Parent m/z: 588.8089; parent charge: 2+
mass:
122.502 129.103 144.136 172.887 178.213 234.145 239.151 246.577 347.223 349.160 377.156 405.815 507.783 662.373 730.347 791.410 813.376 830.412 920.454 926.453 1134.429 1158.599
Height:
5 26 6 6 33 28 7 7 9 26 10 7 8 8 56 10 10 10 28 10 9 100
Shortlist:
  QKEESDILSK (very high, 99%)
PTMs: none
Formula: C49H85N13O20
Calculated monoisotopic mass: 1175.6034 Da
Precursor error: -0.1 ppm
Bond coverage: 5 of 9
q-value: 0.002
Observed mass: 1175.603 Da
Assignments:
234.145 y2
920.454 y8
129.103 y1-H2O
813.376 b7-NH3
791.410 y7
926.453 b8-NH3
347.223 y3
662.373 y6
239.151 b2-H2O

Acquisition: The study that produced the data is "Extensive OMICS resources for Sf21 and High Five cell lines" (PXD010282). The study's record names Spodoptera frugiperda and Trichoplusia ni. Conditions of this sample: strain: High Five; material: cells; extract: tryptic peptides, high pH reversed-phase prefractionated; method: MaxQuant Andromeda peak list, HCD FTMS. The digesting enzyme was trypsin. These are deconvoluted peaks, so an ion of higher charge, the precursor included, can appear at its 1+ m/z.